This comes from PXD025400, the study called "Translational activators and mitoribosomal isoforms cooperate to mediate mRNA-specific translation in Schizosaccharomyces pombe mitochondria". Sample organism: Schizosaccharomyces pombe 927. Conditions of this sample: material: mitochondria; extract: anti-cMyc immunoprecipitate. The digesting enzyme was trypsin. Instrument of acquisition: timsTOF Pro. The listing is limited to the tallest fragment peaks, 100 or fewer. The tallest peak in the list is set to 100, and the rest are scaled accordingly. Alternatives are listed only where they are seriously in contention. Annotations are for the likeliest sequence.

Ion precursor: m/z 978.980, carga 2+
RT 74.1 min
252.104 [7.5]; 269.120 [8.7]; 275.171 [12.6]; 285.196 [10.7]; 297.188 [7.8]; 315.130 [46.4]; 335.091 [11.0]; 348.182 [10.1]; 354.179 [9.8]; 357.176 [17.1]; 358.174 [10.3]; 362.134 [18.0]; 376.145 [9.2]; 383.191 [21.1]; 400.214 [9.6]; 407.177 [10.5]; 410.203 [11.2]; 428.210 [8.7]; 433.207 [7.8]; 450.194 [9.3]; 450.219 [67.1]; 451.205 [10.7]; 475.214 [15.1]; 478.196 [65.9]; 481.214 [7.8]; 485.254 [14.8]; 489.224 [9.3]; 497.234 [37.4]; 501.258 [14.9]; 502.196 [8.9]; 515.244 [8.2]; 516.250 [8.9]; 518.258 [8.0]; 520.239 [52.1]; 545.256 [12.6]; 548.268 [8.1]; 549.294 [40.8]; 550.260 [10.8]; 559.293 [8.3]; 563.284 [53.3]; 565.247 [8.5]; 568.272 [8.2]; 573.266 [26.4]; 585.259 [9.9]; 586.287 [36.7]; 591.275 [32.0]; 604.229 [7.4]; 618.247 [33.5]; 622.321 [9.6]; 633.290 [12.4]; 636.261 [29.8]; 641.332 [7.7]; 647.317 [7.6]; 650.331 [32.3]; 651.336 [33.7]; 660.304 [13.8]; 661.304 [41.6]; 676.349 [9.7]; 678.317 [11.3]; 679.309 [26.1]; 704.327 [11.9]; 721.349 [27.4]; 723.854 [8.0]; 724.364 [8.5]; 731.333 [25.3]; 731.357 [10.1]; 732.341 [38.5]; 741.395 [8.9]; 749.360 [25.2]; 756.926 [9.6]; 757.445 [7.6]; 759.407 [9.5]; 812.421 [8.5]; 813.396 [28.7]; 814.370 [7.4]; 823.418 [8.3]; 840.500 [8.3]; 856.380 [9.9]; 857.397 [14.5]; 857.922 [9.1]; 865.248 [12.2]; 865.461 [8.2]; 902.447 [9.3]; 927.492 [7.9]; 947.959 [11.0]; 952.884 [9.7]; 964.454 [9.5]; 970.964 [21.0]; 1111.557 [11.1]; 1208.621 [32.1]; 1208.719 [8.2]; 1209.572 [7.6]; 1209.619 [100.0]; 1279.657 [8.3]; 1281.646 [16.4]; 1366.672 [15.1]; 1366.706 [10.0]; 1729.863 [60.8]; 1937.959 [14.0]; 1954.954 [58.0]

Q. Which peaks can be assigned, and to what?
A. 450.22 y4, 549.29 y5 +V, 650.33 y6 +T, 813.40 y7 +Y, 1111.56 y10 +GQL, 1208.62 y11 +P, 1279.66 y12 +A, 1366.67 y13 +S, 478.20 b5, 591.28 b6 +L, 678.32 b7 +S, 749.36 b8 +A, 573.27 b6-18, 660.30 b7-18, 731.33 b8-18, 563.28 a6, 721.35 a8, 354.18 int(APGQ), 357.18 int(DGAL)

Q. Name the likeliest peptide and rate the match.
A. AYDGALSAPGQLYTVTDSK (confident)

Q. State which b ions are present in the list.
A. b5, b6, b7 and b8.

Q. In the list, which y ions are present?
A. y4, y5, y6, y7, y10, y11, y12 and y13.